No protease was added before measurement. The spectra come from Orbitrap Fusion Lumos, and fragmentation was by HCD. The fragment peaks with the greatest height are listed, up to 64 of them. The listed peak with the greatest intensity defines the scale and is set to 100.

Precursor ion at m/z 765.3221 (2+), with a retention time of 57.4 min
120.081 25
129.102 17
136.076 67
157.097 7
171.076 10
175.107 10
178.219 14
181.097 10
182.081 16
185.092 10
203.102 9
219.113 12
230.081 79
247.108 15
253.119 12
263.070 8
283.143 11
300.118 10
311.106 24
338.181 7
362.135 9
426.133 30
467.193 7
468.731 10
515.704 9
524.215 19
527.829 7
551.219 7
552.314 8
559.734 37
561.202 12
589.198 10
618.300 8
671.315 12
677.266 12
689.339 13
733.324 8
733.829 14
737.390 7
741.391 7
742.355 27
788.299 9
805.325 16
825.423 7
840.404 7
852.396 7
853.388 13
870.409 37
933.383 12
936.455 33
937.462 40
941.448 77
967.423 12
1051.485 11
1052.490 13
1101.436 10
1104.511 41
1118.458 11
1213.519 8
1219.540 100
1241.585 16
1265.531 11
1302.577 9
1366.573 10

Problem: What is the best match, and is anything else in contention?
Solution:
  YM(+15.99)DYAQARFDAY - 0.99

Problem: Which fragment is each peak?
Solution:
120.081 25 Imm-F
129.102 17 n/a
136.076 67 Imm-Y
157.097 7 n/a
171.076 10 n/a
175.107 10 n/a
178.219 14 n/a
181.097 10 n/a
182.081 16 y1
185.092 10 n/a
203.102 9 n/a
219.113 12 n/a
230.081 79 n/a
247.108 15 b2-CH4SO
253.119 12 y2
263.070 8 int M(+15.99)D
283.143 11 n/a
300.118 10 n/a
311.106 24 b2
338.181 7 n/a
362.135 9 b3-CH4SO
426.133 30 b3
467.193 7 n/a
468.731 10 n/a
515.704 9 n/a
524.215 19 n/a
527.829 7 n/a
551.219 7 n/a
552.314 8 n/a
559.734 37 n/a
561.202 12 a4
589.198 10 b4
618.300 8 n/a
671.315 12 y5
677.266 12 n/a
689.339 13 n/a
733.324 8 precursor-CH4SO(2+)
733.829 14 precursor-CH4SO(2+) 13C
737.390 7 n/a
741.391 7 n/a
742.355 27 y6
788.299 9 b6
805.325 16 n/a
825.423 7 n/a
840.404 7 n/a
852.396 7 y7-H2O
853.388 13 y7-NH3
870.409 37 y7
933.383 12 n/a
936.455 33 n/a
937.462 40 n/a
941.448 77 y8
967.423 12 n/a
1051.485 11 n/a
1052.490 13 n/a
1101.436 10 n/a
1104.511 41 y9
1118.458 11 n/a
1213.519 8 n/a
1219.540 100 y10
1241.585 16 n/a
1265.531 11 n/a
1302.577 9 y11-CH4SO
1366.573 10 y11

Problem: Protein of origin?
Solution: Choline kinase alpha (CHKA, P35790), residues 437 to 448.

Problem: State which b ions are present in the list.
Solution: b2, b3, b4 and b6.

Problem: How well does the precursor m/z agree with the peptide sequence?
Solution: theoretical_mz=765.3219; error=+0.2 ppm.

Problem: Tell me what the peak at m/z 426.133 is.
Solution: Peak m/z 426.133 -> b3: the first 3 residues (YMD), charge 1+.